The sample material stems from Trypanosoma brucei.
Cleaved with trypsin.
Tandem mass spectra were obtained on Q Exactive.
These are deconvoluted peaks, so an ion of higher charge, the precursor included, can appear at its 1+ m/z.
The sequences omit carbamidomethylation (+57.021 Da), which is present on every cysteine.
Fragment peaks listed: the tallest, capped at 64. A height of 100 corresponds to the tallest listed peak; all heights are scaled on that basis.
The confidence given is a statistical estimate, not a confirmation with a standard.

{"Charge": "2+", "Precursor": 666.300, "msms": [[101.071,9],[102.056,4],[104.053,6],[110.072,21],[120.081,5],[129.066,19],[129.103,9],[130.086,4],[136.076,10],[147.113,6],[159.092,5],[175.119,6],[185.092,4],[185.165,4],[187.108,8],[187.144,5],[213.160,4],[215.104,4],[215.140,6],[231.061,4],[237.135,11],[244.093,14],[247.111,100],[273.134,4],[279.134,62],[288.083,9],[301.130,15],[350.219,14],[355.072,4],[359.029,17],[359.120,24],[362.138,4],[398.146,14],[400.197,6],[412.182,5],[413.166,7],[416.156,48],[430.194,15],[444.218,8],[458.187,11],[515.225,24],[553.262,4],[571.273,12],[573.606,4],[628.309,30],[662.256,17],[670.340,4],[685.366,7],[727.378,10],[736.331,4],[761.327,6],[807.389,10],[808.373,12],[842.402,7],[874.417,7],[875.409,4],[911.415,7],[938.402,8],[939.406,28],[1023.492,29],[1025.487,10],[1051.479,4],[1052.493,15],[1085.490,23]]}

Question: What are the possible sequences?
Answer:
#1 AGDDVLVHYDPM (near certain)

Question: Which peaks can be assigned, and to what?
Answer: 101.071 (a2), 104.053 (immonium M), 110.072 (immonium H), 129.066 (b2), 136.076 (immonium Y), 244.093 (b3), 247.111 (y2), 288.083 (int GDD), 350.219 (int LVH), 359.120 (b4), 362.138 (y3), 400.197 (int VHY), 416.156 (int HYD), 430.194 (a5), 458.187 (b5), 515.225 (int VHYD), 553.262 (b6-H2O), 571.273 (b6), 662.256 (y5), 670.340 (b7), 761.327 (y6), 874.417 (y7), 1085.490 (b10)